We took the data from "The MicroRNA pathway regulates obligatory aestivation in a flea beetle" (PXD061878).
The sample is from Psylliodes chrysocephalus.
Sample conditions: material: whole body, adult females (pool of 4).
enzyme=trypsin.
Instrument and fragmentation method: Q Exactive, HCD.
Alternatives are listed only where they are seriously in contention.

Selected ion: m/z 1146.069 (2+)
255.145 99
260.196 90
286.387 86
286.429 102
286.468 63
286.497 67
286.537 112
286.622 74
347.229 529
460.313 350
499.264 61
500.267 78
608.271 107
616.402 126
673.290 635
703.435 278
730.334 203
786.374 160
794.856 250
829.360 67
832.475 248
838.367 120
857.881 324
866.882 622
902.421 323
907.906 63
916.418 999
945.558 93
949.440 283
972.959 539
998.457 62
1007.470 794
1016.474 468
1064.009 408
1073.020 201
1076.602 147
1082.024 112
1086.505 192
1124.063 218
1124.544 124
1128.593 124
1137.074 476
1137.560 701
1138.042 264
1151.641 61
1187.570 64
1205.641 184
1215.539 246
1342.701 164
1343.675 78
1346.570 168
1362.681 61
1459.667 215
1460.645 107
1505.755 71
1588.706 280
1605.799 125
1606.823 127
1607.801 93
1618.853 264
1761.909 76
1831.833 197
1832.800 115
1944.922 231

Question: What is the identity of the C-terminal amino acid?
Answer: Lysine, K.

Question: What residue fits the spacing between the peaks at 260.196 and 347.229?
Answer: That is a gap of 87.033, so it matches serine (S) (residue mass 87.032).

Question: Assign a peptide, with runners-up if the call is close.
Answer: TREGNDLYHEMIESGVISLK
Confidence in the match: confident

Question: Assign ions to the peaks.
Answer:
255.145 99 unknown
260.196 90 y2
286.387 86 unknown
286.429 102 unknown
286.468 63 unknown
286.497 67 unknown
286.537 112 unknown
286.622 74 unknown
347.229 529 y3
460.313 350 y4
499.264 61 unknown
500.267 78 unknown
608.271 107 b10^2+
616.402 126 y6
673.290 635 b6
703.435 278 y7
730.334 203 b12^2+
786.374 160 b7
794.856 250 b13^2+
829.360 67 b14-H2O^2+
832.475 248 y8
838.367 120 b14^2+
857.881 324 b15-H2O^2+
866.882 622 b15^2+
902.421 323 unknown
907.906 63 b16-NH3^2+
916.418 999 b16^2+
945.558 93 y9
949.440 283 b8
972.959 539 b17^2+
998.457 62 unknown
1007.470 794 b18-H2O^2+
1016.474 468 b18^2+
1064.009 408 b19-H2O^2+
1073.020 201 b19^2+
1076.602 147 y10
1082.024 112 unknown
1086.505 192 b9
1124.063 218 unknown
1124.544 124 unknown
1128.593 124 unknown
1137.074 476 parent-H2O^2+
1137.560 701 parent-NH3^2+
1138.042 264 unknown
1151.641 61 unknown
1187.570 64 unknown
1205.641 184 y11
1215.539 246 b10
1342.701 164 y12
1343.675 78 unknown
1346.570 168 b11
1362.681 61 unknown
1459.667 215 b12
1460.645 107 unknown
1505.755 71 y13
1588.706 280 b13
1605.799 125 unknown
1606.823 127 unknown
1607.801 93 unknown
1618.853 264 y14
1761.909 76 unknown
1831.833 197 b16
1832.800 115 unknown
1944.922 231 b17

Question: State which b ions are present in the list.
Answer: b6, b7, b8, b9, b10, b11, b12, b13, b14, b15, b16, b17, b18 and b19.

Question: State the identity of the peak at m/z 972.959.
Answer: Ion b17^2+ is the peak at m/z 972.959: the first 17 residues (TREGNDLYHEMIESGVI), charge 2+.

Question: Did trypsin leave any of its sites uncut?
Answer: Number missed: 1, directly after R2.